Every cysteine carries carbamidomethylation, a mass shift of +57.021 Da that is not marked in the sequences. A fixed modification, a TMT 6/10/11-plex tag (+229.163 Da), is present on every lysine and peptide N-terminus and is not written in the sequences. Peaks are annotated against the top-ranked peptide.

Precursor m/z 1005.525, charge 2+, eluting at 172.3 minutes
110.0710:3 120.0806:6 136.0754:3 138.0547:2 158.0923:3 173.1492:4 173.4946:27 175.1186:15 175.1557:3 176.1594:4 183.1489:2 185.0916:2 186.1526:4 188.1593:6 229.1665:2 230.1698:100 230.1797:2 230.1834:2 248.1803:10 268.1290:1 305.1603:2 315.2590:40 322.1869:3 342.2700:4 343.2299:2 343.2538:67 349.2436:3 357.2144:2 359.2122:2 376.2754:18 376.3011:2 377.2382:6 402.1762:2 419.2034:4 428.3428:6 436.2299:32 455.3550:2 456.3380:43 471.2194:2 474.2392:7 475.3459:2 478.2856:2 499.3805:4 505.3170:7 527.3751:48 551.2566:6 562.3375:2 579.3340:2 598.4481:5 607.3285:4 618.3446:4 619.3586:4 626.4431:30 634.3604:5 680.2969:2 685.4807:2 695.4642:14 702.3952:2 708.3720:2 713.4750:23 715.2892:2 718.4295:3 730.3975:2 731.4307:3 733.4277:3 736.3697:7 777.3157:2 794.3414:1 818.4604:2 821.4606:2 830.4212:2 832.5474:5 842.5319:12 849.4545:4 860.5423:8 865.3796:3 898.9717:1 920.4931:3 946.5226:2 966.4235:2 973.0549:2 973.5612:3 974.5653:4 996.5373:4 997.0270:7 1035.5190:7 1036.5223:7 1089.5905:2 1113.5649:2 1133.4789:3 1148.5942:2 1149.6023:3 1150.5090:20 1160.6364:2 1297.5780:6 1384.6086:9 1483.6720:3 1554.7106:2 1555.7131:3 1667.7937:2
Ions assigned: 175.1186: y1 +R; 322.1869: y2 +F; 436.2299: y3 +N; 551.2566: y4 +D; 680.2969: y5 +E; 794.3414: y6 +N; 865.3796: y7 +A; 966.4235: y8 +T; 1150.5090: y10 +PS; 1297.5780: y11 +F; 1384.6086: y12 +S; 1483.6720: y13 +V; 1554.7106: y14 +A; 1667.7937: y15 +I; 343.2538: b1 +I; 456.3380: b2 +I; 527.3751: b3 +A; 626.4431: b4 +V; 713.4750: b5 +S; 860.5423: b6 +F; 158.0923: y1-NH3; 305.1603: y2-NH3; 419.2034: y3-NH3; 777.3157: y6-NH3; 1133.4789: y10-NH3; 695.4642: b5-H2O; 842.5319: b6-H2O; 315.2590: a1; 428.3428: a2; 499.3805: a3; 598.4481: a4; 685.4807: a5; 832.5474: a6; 185.0916: PS internal; 471.2194: PSTAN internal; 120.0806: F immonium; 230.1698: whole tag; 1555.7131: y14+i
Top hit: IIAVSFPSTANEDNFR
Probability: 0.99
Chemical formula: C87[13C]4H141N22[15N]O28
Share of listed intensity explained: 70%
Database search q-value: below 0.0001
Likely interfering peptide: FTEELADLQVEEK/2 at m/z 1005.04, with 376.2754: y1; 478.2856: b2; 505.3170: y2; 607.3285: b3; 634.3604: y3; 733.4277: y4; 736.3697: b4; 849.4545: b5; 920.4931: b6; 974.5653: y6; 1035.5190: b7; 1089.5905: y7; 1148.5942: b8; 1160.6364: y8

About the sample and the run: Sample origin: Sus scrofa domesticus. The sample: strain: Large White; material: myocardial tissue. Enzyme used for proteolysis: trypsin. Peptides were fragmented with HCD and the spectra were recorded on Orbitrap Fusion.